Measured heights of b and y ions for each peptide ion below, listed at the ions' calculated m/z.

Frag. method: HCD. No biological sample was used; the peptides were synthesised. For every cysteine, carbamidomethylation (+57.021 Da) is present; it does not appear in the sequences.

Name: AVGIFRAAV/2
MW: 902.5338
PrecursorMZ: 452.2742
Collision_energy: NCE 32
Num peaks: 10
118.086 2 y1+
171.113 15 b2+
228.134 7 b3+
416.262 3 y4+
563.330 26 y5+
676.414 5 y6+
715.425 2 b7+
733.436 100 y7+
786.462 1 b8+
832.504 2 y8+

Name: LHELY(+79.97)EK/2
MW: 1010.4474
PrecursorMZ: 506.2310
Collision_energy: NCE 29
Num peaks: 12
147.113 6 y1+
251.150 52 b2+
276.155 3 y2+
380.193 14 b3+
449.689 100 y6++
493.277 2 b4+
519.185 8 y3+
632.269 18 y4+
736.307 3 b5+
761.312 25 y5+
865.349 5 b6+
898.371 5 y6+

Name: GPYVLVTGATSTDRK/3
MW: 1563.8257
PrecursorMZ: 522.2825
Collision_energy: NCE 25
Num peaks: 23
147.113 1 y1+
152.111 1 y2++
155.081 20 b2+
303.214 4 y2+
318.145 26 b3+
354.188 3 y6++
389.706 1 y7++
417.213 12 b4+
418.217 9 y8++
468.741 20 y9++
518.275 47 y10++
519.289 5 y4+
530.297 8 b5+
574.817 100 y11++
606.321 6 y5+
624.351 68 y12++
629.366 2 b6+
705.883 65 y13++
707.368 5 y6+
778.405 1 y7+
835.427 5 y8+
936.474 7 y9+
1035.543 1 y10+

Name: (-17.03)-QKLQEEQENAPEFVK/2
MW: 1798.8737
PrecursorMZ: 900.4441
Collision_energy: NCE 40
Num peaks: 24
147.113 64 y1+
240.134 95 b2+
246.181 42 y2+
353.218 73 b3+
393.250 54 y3+
481.277 22 b4+
522.292 11 y4+
531.267 2 y9++
591.275 6 b10++
610.320 10 b5+
619.345 100 y5+
690.382 21 y6+
704.323 2 b12++
739.362 6 b6+
804.425 11 y7+
867.421 5 b7+
933.468 7 y8+
996.463 3 b8+
1061.526 4 y9+
1110.506 6 b9+
1181.543 7 b10+
1190.569 5 y10+
1319.611 4 y11+
1407.639 2 b12+

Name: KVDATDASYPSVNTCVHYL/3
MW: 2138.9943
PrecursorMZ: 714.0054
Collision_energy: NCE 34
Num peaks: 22
132.102 43 y1+
228.171 11 b2+
258.145 11 b5++
266.150 37 y4++
295.165 26 y2+
343.198 17 b3+
394.693 14 b8++
414.235 11 b4+
432.224 100 y3+
515.282 29 b5+
531.293 11 y4+
595.287 49 y10++
630.309 51 b6+
691.323 29 y5+
701.346 37 b7+
788.378 80 b8+
792.371 40 y6+
906.414 60 y7+
951.442 77 b9+
1005.482 23 y8+
1092.514 31 y9+
1189.567 43 y10+

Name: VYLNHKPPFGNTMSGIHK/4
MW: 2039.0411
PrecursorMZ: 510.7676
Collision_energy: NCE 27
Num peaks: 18
147.113 15 y1+
263.139 23 b2+
271.158 8 y5++
284.172 15 y2+
429.217 8 y12+++
454.277 15 y4+
517.601 8 y14+++
541.309 100 y5+
555.616 8 y15+++
593.310 38 y16+++
594.795 8 y11++
627.325 12 b5+
634.333 19 b11++
643.322 27 y12++
647.665 38 y17+++
672.350 19 y6+
684.857 58 b12++
707.369 8 y13++